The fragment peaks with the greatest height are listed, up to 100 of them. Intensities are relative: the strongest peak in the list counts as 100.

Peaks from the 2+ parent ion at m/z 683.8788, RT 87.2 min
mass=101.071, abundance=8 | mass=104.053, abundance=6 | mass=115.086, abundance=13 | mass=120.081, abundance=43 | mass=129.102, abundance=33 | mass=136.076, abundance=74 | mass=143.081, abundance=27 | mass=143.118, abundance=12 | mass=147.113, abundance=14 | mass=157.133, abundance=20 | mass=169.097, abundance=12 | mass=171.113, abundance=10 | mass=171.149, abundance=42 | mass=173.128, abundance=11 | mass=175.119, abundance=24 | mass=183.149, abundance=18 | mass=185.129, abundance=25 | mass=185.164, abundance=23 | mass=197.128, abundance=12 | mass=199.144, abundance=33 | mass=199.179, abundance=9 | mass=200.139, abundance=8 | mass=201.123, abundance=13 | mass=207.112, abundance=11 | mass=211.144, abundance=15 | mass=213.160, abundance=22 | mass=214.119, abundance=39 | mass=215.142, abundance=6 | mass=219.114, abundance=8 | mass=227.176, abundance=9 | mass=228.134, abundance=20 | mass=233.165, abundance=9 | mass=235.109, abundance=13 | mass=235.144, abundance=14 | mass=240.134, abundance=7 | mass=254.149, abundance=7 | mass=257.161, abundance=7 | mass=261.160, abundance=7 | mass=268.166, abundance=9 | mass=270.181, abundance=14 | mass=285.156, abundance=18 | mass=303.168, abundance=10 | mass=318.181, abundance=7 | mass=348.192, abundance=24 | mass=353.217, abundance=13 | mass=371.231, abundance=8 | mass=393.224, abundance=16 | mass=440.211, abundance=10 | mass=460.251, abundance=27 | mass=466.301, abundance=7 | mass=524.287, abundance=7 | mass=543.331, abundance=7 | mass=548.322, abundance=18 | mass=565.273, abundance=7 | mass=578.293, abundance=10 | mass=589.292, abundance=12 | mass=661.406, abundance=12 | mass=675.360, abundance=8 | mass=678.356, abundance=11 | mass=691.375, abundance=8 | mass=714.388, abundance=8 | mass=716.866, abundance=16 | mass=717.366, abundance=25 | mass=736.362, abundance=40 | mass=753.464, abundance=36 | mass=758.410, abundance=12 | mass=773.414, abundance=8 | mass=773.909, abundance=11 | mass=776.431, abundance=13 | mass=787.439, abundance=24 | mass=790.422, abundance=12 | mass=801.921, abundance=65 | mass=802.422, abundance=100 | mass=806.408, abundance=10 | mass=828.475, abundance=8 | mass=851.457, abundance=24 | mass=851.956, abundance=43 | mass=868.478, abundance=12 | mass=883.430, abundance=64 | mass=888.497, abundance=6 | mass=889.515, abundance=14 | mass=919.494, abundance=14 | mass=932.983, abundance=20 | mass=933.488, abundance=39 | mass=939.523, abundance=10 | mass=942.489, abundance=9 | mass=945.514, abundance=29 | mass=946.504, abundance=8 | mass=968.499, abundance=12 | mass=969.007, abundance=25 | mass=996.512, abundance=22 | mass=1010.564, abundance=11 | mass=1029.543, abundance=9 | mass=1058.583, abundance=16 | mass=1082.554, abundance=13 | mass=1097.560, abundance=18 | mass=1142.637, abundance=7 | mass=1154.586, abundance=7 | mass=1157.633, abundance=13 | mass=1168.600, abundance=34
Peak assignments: 120.081 is F immonium, 171.149 is a2, 175.119 is y1, 199.144 is b2, 270.181 is b3, 353.217 is b4-H2O, 371.231 is b4, 460.251 is y4, 466.301 is b5-H2O, 589.292 is y5, 675.360 is prec-NH3(2+), 736.362 is y6, 883.430 is y7, 996.512 is y8, 1097.560 is y9, 1168.600 is y10
Sequence: VVATLFFEPSTR - 0.90
PTMs: none; Elemental formula: C64H99N15O18; Theoretical neutral mass: 1365.7293 Da; Intensity explained: 23%

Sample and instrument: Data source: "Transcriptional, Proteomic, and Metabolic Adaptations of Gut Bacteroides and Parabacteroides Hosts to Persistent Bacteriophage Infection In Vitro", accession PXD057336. The proteins were cleaved with trypsin. Peptides were fragmented with HCD and the spectra were recorded on Orbitrap Exploris 480.